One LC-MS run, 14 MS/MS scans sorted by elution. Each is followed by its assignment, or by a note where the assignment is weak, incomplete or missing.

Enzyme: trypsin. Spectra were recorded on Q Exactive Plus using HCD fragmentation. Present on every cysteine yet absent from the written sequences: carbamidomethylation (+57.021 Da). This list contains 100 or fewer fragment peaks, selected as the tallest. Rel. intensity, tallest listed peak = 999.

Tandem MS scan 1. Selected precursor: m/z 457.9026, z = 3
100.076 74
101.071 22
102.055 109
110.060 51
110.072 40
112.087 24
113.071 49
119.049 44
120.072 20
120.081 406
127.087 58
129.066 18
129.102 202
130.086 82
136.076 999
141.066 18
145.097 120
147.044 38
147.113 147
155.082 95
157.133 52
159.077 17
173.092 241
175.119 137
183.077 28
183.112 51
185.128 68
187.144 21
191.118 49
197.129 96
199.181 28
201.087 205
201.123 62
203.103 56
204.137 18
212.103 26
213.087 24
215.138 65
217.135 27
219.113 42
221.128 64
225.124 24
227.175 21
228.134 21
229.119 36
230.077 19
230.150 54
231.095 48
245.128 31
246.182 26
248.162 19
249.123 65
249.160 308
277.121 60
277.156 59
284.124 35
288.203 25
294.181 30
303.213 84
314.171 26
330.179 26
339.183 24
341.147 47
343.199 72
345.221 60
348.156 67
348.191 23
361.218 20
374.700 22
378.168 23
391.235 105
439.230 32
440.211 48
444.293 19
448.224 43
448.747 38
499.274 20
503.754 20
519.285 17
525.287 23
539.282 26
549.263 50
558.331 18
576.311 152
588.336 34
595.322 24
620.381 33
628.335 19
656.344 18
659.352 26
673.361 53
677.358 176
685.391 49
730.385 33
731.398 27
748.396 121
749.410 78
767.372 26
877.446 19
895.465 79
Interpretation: no reliable match

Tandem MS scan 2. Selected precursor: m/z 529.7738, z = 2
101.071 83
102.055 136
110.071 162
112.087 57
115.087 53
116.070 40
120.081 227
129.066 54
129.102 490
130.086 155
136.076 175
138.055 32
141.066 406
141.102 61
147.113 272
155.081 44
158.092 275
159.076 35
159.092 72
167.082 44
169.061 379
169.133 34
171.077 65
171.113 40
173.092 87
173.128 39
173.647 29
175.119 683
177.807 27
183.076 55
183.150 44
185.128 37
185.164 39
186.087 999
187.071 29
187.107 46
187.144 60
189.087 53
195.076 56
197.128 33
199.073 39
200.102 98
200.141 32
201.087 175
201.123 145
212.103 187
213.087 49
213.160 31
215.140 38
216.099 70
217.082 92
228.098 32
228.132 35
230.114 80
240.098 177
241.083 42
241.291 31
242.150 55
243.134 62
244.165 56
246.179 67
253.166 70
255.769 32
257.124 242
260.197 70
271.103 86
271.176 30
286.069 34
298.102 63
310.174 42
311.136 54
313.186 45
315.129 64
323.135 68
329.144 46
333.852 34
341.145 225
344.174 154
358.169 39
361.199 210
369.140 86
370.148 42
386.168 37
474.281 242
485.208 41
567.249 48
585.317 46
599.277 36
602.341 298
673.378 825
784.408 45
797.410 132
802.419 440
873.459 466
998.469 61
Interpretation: unknown

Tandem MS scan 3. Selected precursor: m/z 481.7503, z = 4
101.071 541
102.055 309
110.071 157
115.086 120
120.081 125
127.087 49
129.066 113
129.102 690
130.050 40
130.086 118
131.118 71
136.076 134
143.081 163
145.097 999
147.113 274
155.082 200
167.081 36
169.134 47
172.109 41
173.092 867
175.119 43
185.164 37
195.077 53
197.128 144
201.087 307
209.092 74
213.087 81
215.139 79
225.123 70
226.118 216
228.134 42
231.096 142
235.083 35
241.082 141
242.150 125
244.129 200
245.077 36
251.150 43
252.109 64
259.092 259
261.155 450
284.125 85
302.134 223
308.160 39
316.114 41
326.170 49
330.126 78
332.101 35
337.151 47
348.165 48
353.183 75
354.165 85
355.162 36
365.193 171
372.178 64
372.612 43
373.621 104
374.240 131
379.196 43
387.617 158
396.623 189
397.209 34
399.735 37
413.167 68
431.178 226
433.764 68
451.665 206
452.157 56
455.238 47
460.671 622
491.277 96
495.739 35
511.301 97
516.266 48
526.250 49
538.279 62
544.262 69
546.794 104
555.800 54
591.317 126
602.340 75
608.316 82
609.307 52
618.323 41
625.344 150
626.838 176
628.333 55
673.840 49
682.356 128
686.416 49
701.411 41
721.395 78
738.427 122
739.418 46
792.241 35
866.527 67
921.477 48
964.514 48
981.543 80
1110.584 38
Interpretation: no peptide assigned

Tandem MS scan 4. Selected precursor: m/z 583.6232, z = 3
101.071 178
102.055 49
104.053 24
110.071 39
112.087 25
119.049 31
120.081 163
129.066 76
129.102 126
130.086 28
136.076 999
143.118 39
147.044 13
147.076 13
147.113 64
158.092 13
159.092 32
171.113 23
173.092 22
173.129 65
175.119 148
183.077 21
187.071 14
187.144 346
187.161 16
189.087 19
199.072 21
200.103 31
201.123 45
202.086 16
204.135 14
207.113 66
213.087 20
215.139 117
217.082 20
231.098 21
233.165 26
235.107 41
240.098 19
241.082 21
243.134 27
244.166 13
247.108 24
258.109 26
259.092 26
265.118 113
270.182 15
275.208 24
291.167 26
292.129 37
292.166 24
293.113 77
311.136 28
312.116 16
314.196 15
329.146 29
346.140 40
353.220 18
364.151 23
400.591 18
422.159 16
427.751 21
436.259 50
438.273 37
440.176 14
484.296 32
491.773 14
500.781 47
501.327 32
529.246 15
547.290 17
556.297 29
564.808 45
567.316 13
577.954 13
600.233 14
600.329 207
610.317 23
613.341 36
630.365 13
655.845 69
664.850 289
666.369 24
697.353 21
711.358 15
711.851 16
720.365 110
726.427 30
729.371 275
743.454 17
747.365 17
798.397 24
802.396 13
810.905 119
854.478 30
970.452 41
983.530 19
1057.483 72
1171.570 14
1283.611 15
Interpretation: GAYEE[+14.0157]GQEQLEAVRR, very low, 25%
Labelled peaks:
y1: 175.119
y4: 501.327
y5: 630.365
y6: 743.454
y7 2+: 436.259
y8 2+: 500.781
y9 2+: 564.808
y11 2+: 664.850
y12 2+: 729.371
y13 2+: 810.905
b2: 129.066
b3: 292.129
y1-NH3: 158.092
y2-NH3: 314.196
y4-NH3: 484.296
y5-NH3: 613.341
y6-NH3: 726.427
y7-NH3: 854.478
y7-NH3 2+: 427.751
y8-NH3: 983.530
y8-H2O 2+: 491.773
y9-NH3 2+: 556.297
y11-H2O 2+: 655.845
y12-H2O 2+: 720.365
y13-NH3 2+: 802.396
a2: 101.071
precursor-NH3 3+: 577.954
int. AV-CO: 143.118
int. AV: 171.113
int. AY-CO: 207.113
int. LE-CO: 215.139
int. AY: 235.107
int. QE-H2O: 240.098
int. LE: 243.134
int. QE: 258.109
int. YE-CO: 265.118
int. YE: 293.113
int. E[+14.0157]GQ-H2O: 311.136
int. E[+14.0157]GQ: 329.146
int. AYE-H2O: 346.140
int. AYE: 364.151
E immonium: 102.055
R-NH3 immonium: 112.087
Y immonium: 136.076

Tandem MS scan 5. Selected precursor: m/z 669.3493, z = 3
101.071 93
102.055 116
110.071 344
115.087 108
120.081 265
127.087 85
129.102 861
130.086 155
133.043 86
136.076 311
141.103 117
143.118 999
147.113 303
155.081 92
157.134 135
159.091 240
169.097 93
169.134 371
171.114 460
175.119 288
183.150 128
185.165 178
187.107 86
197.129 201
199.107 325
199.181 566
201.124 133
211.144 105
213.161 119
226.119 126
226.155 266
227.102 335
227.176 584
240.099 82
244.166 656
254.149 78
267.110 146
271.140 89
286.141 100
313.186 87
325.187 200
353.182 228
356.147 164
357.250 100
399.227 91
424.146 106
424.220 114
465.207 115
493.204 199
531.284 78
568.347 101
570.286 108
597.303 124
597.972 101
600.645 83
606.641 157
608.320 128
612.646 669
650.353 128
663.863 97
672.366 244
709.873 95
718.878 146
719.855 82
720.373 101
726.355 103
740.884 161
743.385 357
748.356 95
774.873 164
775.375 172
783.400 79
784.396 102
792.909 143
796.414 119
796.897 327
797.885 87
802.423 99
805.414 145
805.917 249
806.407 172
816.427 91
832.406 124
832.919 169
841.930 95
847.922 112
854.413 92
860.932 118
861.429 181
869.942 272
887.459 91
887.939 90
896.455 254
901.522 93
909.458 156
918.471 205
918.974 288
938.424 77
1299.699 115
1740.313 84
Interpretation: VAPEEHPILLTEAPLNPK with a calcium ion in place of two protons (+37.947 Da); the site is not settled, low, 40%
Labelled peaks:
y1: 147.113
y2: 244.166
y5: 568.347
y12 2+: 672.366
y14 2+: 805.414
y15 2+: 869.942
y16 2+: 918.471
y16 3+: 612.646
b2: 171.114
b13 2+: 719.855
y1-H2O: 129.102
y1-NH3: 130.086
y2-H2O: 226.155
y12-NH3 2+: 663.863
y14-H2O 2+: 796.414
y14-NH3 2+: 796.897
y15-H2O 2+: 860.932
y15-NH3 2+: 861.429
y16-H2O 2+: 909.458
a2: 143.118
int. PLN: 325.187
int. PEE: 356.147
int. PEEH: 493.204
E immonium: 102.055
H immonium: 110.071
y14 2+ isotope: 805.917
y16 2+ isotope: 918.974

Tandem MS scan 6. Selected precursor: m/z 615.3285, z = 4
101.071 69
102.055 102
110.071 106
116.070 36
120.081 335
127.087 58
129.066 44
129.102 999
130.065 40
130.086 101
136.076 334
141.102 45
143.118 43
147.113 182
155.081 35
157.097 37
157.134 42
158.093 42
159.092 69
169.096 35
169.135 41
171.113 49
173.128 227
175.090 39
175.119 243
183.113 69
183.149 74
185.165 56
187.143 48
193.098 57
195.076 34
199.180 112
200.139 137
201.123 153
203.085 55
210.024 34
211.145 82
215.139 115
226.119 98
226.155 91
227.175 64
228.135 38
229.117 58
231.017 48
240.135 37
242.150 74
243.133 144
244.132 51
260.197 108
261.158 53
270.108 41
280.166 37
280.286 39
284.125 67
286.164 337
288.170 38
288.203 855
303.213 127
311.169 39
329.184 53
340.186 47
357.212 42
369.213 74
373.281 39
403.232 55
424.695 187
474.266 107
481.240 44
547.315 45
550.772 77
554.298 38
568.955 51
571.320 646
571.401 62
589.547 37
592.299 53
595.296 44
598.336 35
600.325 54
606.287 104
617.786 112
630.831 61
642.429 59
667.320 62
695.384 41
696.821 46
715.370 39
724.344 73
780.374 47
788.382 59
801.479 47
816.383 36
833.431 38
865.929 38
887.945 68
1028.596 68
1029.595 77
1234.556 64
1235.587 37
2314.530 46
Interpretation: AKEIVPGDLVEVSVGDKIPADIR + a calcium ion in place of two protons (+37.947 Da) (site open), fairly high, 90%
Labelled peaks:
y1: 175.119
y2: 288.203
y3: 403.232
y4: 474.266
y5: 571.320
y5 2+: 286.164
b2: 200.139
b3: 329.184
b8 2+: 424.695
b9 2+: 481.240
b11 2+: 595.296
b17 2+: 887.945
b17 3+: 592.299
y1-NH3: 158.093
y5-NH3: 554.298
b2-NH3: 183.113
b3-H2O: 311.169
int. SVG-H2O: 226.119
int. SVG: 244.132
int. PAD: 284.125
int. DKI: 357.212
E immonium: 102.055

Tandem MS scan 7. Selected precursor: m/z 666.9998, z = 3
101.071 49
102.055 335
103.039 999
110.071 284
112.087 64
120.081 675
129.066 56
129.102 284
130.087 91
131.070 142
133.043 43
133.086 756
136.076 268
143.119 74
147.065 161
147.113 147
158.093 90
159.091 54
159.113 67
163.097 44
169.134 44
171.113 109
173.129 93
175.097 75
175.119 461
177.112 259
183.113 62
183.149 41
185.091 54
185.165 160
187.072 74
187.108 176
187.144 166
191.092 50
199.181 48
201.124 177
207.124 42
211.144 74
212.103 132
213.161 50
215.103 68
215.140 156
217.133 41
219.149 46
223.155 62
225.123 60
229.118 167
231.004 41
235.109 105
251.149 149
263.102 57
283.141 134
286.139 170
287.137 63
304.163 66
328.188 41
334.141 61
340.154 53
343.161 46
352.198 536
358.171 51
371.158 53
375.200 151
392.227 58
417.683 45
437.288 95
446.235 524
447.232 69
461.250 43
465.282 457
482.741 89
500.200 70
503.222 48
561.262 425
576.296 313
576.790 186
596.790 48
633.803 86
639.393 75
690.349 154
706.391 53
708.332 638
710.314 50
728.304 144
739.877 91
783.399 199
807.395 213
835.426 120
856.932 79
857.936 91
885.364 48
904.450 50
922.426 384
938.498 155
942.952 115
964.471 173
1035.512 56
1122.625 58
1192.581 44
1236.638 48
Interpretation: LGDFSVIDTEFSNIRER isolated at M+1, fairly high, 90%
Labelled peaks:
y1: 175.119
y2: 304.163
y7 2+: 461.250
y9 2+: 576.296
y10 2+: 633.803
y11 2+: 690.349
y12 2+: 739.877
y13 2+: 783.399
y14 2+: 856.932
y16 2+: 942.952
b2: 171.113
b3: 286.139
y1-NH3: 158.093
y2-NH3: 287.137
y7-NH3: 904.450
a2: 143.119
E immonium: 102.055
R-NH3 immonium: 112.087
F immonium: 120.081

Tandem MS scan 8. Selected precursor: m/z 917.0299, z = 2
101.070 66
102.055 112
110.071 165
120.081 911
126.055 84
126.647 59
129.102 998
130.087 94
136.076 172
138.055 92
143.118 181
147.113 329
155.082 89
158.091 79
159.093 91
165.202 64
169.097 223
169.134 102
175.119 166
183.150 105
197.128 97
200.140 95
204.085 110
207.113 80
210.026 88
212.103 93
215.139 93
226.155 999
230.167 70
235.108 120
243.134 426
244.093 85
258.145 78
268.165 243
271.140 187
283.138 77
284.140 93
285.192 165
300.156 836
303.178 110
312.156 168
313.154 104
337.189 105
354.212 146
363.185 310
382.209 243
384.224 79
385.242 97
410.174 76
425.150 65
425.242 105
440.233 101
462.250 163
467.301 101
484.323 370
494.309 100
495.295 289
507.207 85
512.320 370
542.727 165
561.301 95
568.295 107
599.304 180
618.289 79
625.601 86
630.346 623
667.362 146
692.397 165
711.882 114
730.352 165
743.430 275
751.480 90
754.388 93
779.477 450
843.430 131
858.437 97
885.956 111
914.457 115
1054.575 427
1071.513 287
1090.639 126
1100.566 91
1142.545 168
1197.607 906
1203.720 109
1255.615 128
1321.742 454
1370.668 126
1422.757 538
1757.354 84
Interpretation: unassigned

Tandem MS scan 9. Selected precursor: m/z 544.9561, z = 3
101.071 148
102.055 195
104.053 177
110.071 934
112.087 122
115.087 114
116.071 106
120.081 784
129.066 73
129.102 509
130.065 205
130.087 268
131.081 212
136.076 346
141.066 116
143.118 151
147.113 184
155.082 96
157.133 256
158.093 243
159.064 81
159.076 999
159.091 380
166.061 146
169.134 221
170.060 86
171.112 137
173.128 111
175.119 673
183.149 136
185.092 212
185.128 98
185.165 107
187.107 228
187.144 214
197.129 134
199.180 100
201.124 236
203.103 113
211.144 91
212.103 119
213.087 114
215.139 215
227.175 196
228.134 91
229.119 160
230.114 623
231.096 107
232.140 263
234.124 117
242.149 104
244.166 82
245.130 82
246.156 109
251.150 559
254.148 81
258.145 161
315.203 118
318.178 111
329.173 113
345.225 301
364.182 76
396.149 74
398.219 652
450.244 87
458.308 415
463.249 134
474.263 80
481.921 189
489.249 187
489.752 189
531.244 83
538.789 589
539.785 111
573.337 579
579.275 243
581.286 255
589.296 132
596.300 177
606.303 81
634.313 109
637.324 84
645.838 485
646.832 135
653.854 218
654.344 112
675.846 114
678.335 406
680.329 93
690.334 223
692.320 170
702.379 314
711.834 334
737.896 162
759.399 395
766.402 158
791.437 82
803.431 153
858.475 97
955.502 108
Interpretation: TGAIVDVPVGDELLGR, carrying a sodium ion in place of a proton (+21.982 Da) at an undetermined site, fairly high, 90%
Labelled peaks:
y1: 175.119
y2: 232.140
y3: 345.225
y4: 458.308
y6: 702.379
y7: 759.399
y8: 858.475
y11 2+: 596.300
y12 2+: 645.838
y14 2+: 737.896
y15 2+: 766.402
b2: 159.076
b3: 230.114
b6: 579.275
b7: 678.335
y1-NH3: 158.093
y12-NH3 2+: 637.324
b2-H2O: 141.066
b3-H2O: 212.103
a2: 131.081
int. GAI: 242.149
int. PVG: 254.148
E immonium: 102.055
R-NH3 immonium: 112.087

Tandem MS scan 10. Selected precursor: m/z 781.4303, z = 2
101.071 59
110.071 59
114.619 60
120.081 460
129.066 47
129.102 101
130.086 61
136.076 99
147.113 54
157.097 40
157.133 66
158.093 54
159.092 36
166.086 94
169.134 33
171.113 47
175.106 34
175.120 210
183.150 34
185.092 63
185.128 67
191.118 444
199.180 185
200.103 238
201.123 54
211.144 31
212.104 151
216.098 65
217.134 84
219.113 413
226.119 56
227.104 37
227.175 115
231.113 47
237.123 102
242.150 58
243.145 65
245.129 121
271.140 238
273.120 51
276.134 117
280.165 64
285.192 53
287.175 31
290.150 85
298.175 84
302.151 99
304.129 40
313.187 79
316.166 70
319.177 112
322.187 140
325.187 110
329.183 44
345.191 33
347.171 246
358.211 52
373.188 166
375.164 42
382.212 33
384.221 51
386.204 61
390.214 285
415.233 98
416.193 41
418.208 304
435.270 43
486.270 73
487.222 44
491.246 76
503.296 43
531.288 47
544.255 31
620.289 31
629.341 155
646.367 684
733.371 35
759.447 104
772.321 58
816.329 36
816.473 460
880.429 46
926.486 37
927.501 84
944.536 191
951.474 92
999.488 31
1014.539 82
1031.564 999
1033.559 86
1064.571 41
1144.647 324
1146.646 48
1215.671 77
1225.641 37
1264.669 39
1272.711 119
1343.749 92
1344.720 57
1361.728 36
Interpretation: AFAGAISK[+14.0157]GLPNM[+15.9949]VR, medium, 75%; AFAGAISK[+14.0157]GLP[+15.9949]NMVR, very low, 5%
The peaks do not settle the modification site.
Labelled peaks (first sequence):
y1: 175.120
y8: 944.536
y9: 1031.564
y10: 1144.647
y12: 1272.711
y13: 1343.749
b2: 219.113
b3: 290.150
b4: 347.171
b5: 418.208
b6: 531.288
y1-NH3: 158.093
y8-NH3: 927.501
y9-NH3: 1014.539
a2: 191.118
a4: 319.177
a5: 390.214
a6: 503.296
int. AGA: 200.103
int. GAI: 242.150
int. FAG: 276.134
int. AGAI: 313.187
int. LPN: 325.187
int. GAIS: 329.183
F immonium: 120.081

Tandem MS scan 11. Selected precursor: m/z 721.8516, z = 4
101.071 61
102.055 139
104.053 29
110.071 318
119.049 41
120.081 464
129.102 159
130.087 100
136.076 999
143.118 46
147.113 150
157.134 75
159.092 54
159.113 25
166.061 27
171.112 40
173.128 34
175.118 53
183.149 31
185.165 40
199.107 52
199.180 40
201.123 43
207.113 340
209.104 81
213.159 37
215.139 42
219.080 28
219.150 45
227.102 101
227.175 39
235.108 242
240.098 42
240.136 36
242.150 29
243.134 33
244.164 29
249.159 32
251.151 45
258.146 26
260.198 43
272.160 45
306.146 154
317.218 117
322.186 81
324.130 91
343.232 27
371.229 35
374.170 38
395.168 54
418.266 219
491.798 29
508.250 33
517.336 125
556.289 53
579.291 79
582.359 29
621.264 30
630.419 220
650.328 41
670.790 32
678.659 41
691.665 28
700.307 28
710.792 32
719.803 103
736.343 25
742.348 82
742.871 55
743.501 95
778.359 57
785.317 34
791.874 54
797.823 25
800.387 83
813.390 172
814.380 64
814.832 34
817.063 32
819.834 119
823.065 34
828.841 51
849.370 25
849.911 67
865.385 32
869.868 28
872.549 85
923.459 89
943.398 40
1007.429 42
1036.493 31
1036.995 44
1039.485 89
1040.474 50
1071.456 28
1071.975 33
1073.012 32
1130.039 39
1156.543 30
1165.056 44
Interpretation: YAAIHADAPEFVDMSVEQEILVTGIK with a calcium ion in place of two protons (+37.947 Da) (unlocalised), fairly high, 90%
Labelled peaks:
y1: 147.113
y2: 260.198
y3: 317.218
y3 2+: 159.113
y4: 418.266
y5: 517.336
y6: 630.419
y7: 743.501
y8: 872.549
y14 2+: 800.387
y15 2+: 849.911
y16 2+: 923.459
y18 2+: 1036.493
y21 2+: 1165.056
b2: 235.108
b3: 306.146
b5: 556.289
b7: 742.348
b8: 813.390
b10: 1039.485
b13 2+: 719.803
b14 2+: 785.317
b15 2+: 828.841
b19 2+: 1071.456
y1-H2O: 129.102
y1-NH3: 130.087
y4-NH3 2+: 201.123
y9-H2O 2+: 491.798
y14-NH3 2+: 791.874
y21-NH3 2+: 1156.543
b13-H2O 2+: 710.792
b15-H2O 2+: 819.834
a2: 207.113
int. GI-CO: 143.118
int. GI: 171.112
int. LV-CO: 185.165
int. PE-CO: 199.107
int. IL-CO: 199.180
int. HA: 209.104
int. LV: 213.159
int. EI-CO: 215.139
int. MS: 219.080
int. PE: 227.102
int. IL: 227.175
int. VTG-H2O: 240.136
int. EI: 243.134
int. IH: 251.151
int. VTG: 258.146
int. TGI: 272.160
int. AIH: 322.186
int. HAD: 324.130
int. LVTG: 371.229
int. PEF: 374.170
int. HADA: 395.168
Q immonium: 101.071
E immonium: 102.055
M immonium: 104.053
H immonium: 110.071
F immonium: 120.081
Y immonium: 136.076
y18 2+ isotope: 1036.995

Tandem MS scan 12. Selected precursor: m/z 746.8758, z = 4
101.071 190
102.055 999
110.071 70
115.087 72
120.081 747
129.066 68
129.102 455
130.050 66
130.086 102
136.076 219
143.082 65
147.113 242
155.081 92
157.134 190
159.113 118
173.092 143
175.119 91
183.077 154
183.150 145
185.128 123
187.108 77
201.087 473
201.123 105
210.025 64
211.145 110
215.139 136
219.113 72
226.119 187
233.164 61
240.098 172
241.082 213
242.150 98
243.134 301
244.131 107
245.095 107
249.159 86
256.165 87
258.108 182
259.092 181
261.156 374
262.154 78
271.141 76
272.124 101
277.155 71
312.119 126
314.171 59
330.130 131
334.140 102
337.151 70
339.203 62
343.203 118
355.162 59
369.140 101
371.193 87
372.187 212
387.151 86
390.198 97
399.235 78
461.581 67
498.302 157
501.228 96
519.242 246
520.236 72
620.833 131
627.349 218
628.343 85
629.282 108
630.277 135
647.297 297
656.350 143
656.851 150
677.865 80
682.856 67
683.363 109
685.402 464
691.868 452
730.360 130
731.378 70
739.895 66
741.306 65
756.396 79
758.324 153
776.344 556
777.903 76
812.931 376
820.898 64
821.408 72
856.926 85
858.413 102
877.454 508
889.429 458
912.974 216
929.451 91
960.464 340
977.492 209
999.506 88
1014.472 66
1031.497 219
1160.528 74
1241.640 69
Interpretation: R[+14.0157]LE[+14.0157]AEKDELQAALEEAEAALEQEENK, medium, 70%
Labelled peaks:
y1: 147.113
y2: 261.156
y3: 390.198
y4: 519.242
y5: 647.297
y6: 776.344
y7: 889.429
y8: 960.464
y9: 1031.497
b4: 498.302
b5: 627.349
b8: 999.506
b10 2+: 620.833
b11 2+: 656.350
b12 2+: 691.868
b12 3+: 461.581
b14 2+: 812.931
b15 2+: 877.454
b16 2+: 912.974
b17 2+: 977.492
y1-H2O: 129.102
y1-NH3: 130.086
y2-NH3: 244.131
y3-H2O: 372.187
y4-H2O: 501.228
y5-NH3: 630.277
y9-NH3: 1014.472
b12-H2O 2+: 682.856
b13-NH3 2+: 739.895
int. AA-CO: 115.087
int. AA: 143.082
int. AL-CO: 157.134
int. AE-CO: 173.092
int. AE-H2O: 183.077
int. AL: 185.128
int. AE: 201.087
int. EL-CO: 215.139
int. EQ-H2O: 240.098
int. EE-H2O: 241.082
int. LQ: 242.150
int. EL: 243.134
int. AAL: 256.165
int. EQ: 258.108
int. EE: 259.092
int. QAA: 271.141
int. AEA: 272.124
int. EEA-H2O: 312.119
int. ALE: 314.171
int. EEA: 330.130
int. EQE-H2O: 369.140
int. ELQ: 371.193
int. EQE: 387.151
Q immonium: 101.071
E immonium: 102.055
b11 2+ isotope: 656.851
b12-H2O 2+ isotope: 683.363

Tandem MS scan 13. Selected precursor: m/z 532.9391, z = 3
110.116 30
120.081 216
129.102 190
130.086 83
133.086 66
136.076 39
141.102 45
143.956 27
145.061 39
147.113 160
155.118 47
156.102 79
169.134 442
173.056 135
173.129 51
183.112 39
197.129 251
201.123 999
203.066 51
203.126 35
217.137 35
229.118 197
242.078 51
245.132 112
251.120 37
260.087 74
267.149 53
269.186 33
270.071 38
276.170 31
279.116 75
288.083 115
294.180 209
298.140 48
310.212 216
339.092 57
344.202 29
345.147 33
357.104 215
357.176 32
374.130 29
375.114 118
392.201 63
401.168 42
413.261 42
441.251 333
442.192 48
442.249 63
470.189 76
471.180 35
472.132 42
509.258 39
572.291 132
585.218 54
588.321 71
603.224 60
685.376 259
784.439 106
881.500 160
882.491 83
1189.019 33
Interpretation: EIN[+0.9840]GDSVPVLMFFK, fairly high, 90%
Labelled peaks:
y1: 147.113
y2: 294.180
y3: 441.251
y4: 572.291
y5: 685.376
y6: 784.439
y7: 881.500
y1-H2O: 129.102
y1-NH3: 130.086
y2-H2O: 276.170
int. GDS-H2O: 242.078
int. GDS: 260.087
int. N[+0.9840]GD: 288.083
int. PVL: 310.212
int. VLM: 344.202
int. N[+0.9840]GDS: 375.114
int. LMF: 392.201
int. IN[+0.9840]GD: 401.168
int. PVLMF: 588.321
F immonium: 120.081

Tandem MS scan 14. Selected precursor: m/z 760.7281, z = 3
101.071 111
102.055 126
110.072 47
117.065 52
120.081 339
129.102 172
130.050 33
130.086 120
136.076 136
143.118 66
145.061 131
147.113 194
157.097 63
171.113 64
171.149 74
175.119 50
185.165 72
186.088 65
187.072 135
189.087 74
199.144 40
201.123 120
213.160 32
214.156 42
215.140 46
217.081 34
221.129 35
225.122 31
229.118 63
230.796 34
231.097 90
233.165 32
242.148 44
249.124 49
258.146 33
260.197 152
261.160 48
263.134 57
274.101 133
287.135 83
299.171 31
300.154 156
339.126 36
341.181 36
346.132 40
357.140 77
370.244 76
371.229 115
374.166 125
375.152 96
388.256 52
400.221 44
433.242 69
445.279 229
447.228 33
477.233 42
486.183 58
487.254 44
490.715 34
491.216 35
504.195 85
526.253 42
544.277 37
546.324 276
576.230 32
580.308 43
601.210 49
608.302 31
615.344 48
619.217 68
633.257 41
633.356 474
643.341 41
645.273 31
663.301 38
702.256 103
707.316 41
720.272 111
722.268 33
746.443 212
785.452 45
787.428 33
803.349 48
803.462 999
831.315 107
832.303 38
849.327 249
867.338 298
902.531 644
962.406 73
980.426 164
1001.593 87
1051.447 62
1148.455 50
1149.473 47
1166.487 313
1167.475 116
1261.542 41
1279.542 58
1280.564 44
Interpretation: unassigned